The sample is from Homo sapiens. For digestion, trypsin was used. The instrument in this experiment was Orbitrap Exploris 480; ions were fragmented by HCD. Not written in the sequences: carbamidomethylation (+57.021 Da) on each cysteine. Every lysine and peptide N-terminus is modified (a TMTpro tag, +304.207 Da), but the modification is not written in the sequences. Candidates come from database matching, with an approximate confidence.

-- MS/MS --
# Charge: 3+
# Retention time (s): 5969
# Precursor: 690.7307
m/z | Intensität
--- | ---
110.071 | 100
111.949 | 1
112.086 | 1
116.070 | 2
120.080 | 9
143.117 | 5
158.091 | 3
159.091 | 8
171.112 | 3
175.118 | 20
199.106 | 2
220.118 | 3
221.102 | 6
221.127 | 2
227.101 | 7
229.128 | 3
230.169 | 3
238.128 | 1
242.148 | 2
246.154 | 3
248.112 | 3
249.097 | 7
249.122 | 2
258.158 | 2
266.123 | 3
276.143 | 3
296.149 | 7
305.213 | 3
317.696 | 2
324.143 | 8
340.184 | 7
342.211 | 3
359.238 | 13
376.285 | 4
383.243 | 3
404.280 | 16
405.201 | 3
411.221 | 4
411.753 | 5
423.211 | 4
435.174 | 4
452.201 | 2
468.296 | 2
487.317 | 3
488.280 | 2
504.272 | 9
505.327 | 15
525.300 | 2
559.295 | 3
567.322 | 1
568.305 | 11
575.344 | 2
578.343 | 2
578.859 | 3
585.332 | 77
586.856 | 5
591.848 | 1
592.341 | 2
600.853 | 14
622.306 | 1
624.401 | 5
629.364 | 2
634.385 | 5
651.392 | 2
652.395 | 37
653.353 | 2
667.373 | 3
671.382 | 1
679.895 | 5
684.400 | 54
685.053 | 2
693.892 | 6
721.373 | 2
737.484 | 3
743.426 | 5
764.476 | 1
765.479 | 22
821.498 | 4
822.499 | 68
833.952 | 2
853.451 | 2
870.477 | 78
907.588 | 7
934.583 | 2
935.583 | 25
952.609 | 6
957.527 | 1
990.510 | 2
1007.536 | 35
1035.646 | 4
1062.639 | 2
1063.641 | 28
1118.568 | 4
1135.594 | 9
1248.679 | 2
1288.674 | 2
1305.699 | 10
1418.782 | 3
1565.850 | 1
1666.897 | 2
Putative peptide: VTFLGLQHWVPELAR
How sure: 0.99
Theoretical neutral mass: 2069.1747 Da; Share of listed intensity explained: 90%; Backbone bonds with an ion: 14 of 14; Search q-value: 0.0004; Protein match: Lactadherin (MFGE8, Q08431); Protein positions: 93-107; Order taken from the database: none
Fragment annotation: 110.07 imm(H) | 870.48 y7 | 585.33 y5 | 822.50 b5 | 684.40 y6 | 652.40 b3 | 1007.54 y8 | 1063.64 b7 | 935.58 b6 | 765.48 b4 | 175.12 y1 | 404.28 b1 | 505.33 b2 | 600.85 b8++ | 359.24 y3 | 568.31 y9++ | 1305.70 y11 | 1135.59 y9 | 120.08 imm(F) | 504.27 y8++ | 159.09 imm(W) | 324.14 HW internal | 296.15 HW-CO internal | 227.10 PE internal | 907.59 a6 | 340.18 PEL internal | 693.89 b9++ | 743.43 b10++ | 624.40 a3 | 143.12 LG-CO internal | 634.39 b3-H2O | 1118.57 y9-NH3 | 376.29 a1 | 423.21 HWV internal | 411.22 PELA internal | 1035.65 a7 | 158.09 y1-NH3 | 171.11 LG internal | 487.32 b2-H2O | 737.48 a4 | 342.21 y3-NH3 | 1418.78 y12 | 246.15 y2 | 667.37 y6-NH3 | 305.21 cleaved tag | 229.13 y2-NH3 | 559.30 y9-H2O++ | 266.12 QH internal | 592.34 b8-NH3++ | 1248.68 y10 | 452.20 QHW internal | 488.28 y4 | 685.05 prec-NH3+++ | 1666.90 y14 | 990.51 y8-NH3 | 242.15 LQ internal | 833.95 y14++ | 853.45 y7-NH3 | 221.13 TF-CO internal | 249.12 TF internal | 653.35 y11++ | 1288.67 y11-NH3 | 199.11 PE-CO internal | 591.85 b8-H2O++ | 1565.85 y13 | 567.32 y5-H2O | 238.13 QH-CO internal | 112.09 imm(R-NH3)